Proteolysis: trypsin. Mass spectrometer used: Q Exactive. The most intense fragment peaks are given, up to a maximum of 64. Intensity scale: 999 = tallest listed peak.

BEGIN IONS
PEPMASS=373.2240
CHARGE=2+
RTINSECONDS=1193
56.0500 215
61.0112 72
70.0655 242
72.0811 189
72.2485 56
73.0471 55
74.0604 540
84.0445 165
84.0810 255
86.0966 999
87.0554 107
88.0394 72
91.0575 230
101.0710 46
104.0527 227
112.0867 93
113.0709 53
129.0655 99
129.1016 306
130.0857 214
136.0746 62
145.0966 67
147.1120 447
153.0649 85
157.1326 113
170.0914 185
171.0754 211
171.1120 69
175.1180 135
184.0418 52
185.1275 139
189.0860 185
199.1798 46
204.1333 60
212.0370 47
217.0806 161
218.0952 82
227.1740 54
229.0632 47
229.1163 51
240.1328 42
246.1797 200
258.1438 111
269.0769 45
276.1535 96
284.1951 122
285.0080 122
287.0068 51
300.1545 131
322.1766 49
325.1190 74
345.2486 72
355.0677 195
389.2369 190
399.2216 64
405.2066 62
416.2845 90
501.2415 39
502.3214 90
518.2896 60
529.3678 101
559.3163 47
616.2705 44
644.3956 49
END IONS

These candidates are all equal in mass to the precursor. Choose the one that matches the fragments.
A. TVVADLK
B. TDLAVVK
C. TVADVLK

B = TDLAVVK. Matched b and y ions stand at 2 for A, 7 for B and 2 for C.

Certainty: 99%
Explained peaks:
V immonium	72.0811
a1	74.0604
K-NH3 immonium	84.0810
L/I immonium	86.0966
D immonium	88.0394
y1-H2O	129.1016
y1-NH3	130.0857
y1	147.1120
a2	189.0860
b2	217.0806
y2	246.1797
int. LAV	284.1951
int. DLA	300.1545
y3	345.2486
int. DLAV	399.2216
y4	416.2845
y5	529.3678
y6	644.3956